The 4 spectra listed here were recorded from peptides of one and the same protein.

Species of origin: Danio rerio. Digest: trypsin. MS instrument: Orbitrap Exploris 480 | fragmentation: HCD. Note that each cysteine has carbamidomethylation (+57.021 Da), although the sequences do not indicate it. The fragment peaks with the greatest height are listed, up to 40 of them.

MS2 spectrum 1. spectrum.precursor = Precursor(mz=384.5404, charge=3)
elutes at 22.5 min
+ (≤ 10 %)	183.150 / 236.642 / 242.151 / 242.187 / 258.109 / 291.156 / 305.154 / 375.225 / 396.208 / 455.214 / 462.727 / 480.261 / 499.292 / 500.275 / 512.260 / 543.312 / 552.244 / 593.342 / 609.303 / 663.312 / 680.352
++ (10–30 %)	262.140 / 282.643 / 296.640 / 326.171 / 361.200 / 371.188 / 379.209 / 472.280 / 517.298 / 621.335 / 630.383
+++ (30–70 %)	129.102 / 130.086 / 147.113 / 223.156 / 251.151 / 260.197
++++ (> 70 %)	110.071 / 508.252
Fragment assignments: 147.113 is y1 +K, 262.140 is y2 +D, 375.225 is y3 +L, 472.280 is y4 +P, 236.642 is y4++, 543.312 is y5 +A, 462.727 is y8++ +DEH, 512.260 is y9++ +V, 609.303 is b5, 305.154 is b5++, 129.102 is y1-H2O, 130.086 is y1-NH3, 396.208 is y7-H2O++, 326.171 is b3-NH3, 455.214 is b4-NH3, 296.640 is b5-NH3++, 663.312 is b6-NH3, 110.071 is imm H
Top hit: KVDEHAPLDK 99%

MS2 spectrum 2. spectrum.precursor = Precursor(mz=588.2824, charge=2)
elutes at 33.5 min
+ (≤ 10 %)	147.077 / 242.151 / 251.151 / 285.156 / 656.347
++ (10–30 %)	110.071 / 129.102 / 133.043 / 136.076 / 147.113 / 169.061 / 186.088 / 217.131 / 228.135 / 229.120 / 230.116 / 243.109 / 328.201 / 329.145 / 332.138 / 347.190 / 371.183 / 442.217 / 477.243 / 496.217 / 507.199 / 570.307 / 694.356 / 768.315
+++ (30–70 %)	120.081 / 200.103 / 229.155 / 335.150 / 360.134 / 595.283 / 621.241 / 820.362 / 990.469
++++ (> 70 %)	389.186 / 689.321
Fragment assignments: 477.243 is y4, 689.321 is y6 +PD, 820.362 is y7 +M, 990.469 is y9 +GL, 186.088 is b2 +GQ, 243.109 is b3 +G, 169.061 is b2-NH3
Top hit: GQGLMPDNTSR 90%

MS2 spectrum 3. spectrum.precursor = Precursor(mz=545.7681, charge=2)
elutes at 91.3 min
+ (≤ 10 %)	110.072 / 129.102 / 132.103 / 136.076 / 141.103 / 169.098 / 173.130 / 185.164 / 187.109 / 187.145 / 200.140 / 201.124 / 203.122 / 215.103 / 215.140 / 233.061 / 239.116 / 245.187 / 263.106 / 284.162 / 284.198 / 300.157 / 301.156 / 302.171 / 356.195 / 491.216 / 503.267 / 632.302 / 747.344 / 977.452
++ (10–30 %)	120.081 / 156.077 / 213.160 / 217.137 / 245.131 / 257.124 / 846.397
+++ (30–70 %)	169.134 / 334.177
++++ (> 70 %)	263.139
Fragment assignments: 156.077 is y1 +H, 257.124 is y2 +T, 356.195 is y3 +V, 503.267 is y4 +F, 632.302 is y5 +E, 747.344 is y6 +D, 846.397 is y7 +V, 977.452 is y8 +M, 245.131 is b2 +LM, 239.116 is y2-H2O, 217.137 is a2, 491.216 is internal VDEF, 110.072 is imm H, 120.081 is imm F
Top hit: LMVDEFVTH 99%

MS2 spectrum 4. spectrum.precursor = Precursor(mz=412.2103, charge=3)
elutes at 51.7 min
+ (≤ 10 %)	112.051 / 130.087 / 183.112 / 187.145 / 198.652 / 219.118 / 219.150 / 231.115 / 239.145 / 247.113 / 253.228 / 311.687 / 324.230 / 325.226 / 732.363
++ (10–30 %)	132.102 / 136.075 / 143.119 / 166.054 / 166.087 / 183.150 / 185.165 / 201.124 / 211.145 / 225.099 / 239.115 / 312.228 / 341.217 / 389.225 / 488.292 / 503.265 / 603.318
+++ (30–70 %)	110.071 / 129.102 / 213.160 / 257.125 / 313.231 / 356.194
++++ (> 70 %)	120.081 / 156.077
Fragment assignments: 156.077 is y1 +H, 257.125 is y2 +T, 356.194 is y3 +V, 503.265 is y4 +F, 389.225 is b3 +KLM(ox), 488.292 is b4 +V, 603.318 is b5 +D, 732.363 is b6 +E, 239.115 is y2-H2O, 325.226 is b3-CH4SO, 183.112 is internal VT-H2O, 201.124 is internal VT, 219.118 is internal M(ox)V-CO, 247.113 is internal M(ox)V, 110.071 is imm H, 120.081 is imm F
Top hit: KLM(ox)VDEFVTH 99%

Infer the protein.
S-(hydroxymethyl)glutathione dehydrogenase (adh5, Q6NXA6).

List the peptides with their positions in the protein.
GQGLMPDNTSR (121-131), KVDEHAPLDK (161-170), KLMVDEFVTH (341-350), LMVDEFVTH (342-350).

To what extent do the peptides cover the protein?
31 of 376 residues, which is 8%.